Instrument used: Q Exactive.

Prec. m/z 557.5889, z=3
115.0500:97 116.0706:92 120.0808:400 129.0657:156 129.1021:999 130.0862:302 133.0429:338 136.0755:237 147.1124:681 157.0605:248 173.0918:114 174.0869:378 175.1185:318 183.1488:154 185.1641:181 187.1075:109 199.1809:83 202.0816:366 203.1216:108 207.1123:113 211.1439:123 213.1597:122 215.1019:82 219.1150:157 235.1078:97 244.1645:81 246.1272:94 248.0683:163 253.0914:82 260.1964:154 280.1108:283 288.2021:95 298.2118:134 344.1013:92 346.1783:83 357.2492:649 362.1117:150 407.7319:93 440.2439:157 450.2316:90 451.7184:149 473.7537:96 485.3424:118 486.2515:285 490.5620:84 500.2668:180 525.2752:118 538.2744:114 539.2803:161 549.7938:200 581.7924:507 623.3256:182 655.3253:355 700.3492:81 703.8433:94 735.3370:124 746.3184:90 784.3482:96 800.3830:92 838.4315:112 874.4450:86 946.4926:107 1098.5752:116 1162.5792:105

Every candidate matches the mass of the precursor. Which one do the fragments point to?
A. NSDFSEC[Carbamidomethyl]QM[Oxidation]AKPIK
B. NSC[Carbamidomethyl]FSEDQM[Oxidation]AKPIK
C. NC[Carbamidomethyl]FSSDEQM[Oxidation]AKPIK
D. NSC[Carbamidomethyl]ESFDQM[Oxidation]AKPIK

Option B. For the b and y ions, the match counts are 6 for A, 13 for B, 7 for C and 10 for D.

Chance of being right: 0.99
Fragment assignments:
- y1, 147.1124
- y2, 260.1964
- y3, 357.2492
- y4, 485.3424
- y8, 946.4926
- y8²⁺, 473.7537
- y9²⁺, 538.2744
- y10, 1162.5792
- y10²⁺, 581.7924
- y11²⁺, 655.3253
- y12²⁺, 735.3370
- y12³⁺, 490.5620
- b2, 202.0816
- b3, 362.1117
- y1-H2O, 129.1021
- y1-NH3, 130.0862
- y10-CH4SO, 1098.5752
- y10-CH4SO²⁺, 549.7938
- y11-CH4SO²⁺, 623.3256
- b3-H2O, 344.1013
- a2, 174.0869
- Imm-F, 120.0808
- Imm-C(cam), 133.0429